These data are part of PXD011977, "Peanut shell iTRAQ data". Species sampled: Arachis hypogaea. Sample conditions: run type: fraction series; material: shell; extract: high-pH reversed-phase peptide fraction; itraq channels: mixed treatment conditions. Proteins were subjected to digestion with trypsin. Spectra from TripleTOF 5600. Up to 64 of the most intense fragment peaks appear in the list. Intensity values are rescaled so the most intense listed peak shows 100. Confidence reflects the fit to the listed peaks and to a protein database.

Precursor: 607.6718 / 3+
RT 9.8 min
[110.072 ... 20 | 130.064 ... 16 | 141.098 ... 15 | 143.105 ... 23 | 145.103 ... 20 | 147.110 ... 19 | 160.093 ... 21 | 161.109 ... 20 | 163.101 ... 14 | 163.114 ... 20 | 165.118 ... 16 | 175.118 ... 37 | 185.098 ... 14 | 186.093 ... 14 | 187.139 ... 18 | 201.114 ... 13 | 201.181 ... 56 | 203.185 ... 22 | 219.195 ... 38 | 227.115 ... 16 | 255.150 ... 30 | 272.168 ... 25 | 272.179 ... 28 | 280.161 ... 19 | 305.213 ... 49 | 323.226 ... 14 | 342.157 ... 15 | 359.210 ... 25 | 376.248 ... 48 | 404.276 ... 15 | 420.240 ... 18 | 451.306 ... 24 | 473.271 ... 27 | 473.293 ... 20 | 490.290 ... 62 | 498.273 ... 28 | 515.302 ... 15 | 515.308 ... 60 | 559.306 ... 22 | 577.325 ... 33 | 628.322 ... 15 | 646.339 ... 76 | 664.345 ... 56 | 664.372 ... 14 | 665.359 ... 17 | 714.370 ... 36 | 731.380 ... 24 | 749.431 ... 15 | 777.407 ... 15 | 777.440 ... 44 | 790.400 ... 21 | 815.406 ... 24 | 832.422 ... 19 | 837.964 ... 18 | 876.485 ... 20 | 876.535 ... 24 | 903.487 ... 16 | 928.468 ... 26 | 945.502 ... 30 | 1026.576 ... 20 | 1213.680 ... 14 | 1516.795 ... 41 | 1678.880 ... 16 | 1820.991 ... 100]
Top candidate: (itraq8)-ANSSLVLTTDSRPR
Reliability: 99%
Alternative assignments: n/a
Chemical formula: C69[13C]7H133N24[15N]O26
Observed mass: 1819.994 Da
Residues whose order the peaks leave open: T9-D10, S11-R12
Fragment annotation:
175.118  y1
272.168  y2
515.302  y4
731.380  y6
832.422  y7
945.502  y8
376.248  b1
490.290  b2
577.325  b3
664.345  b4
777.440  b5
255.150  y2-17
498.273  y4-17
815.406  y7-17
928.468  y8-17
1026.576  y9-18
714.370  y13-18^2+
473.271  b2-17
559.306  b3-18
646.339  b4-18
305.213  cleaved tag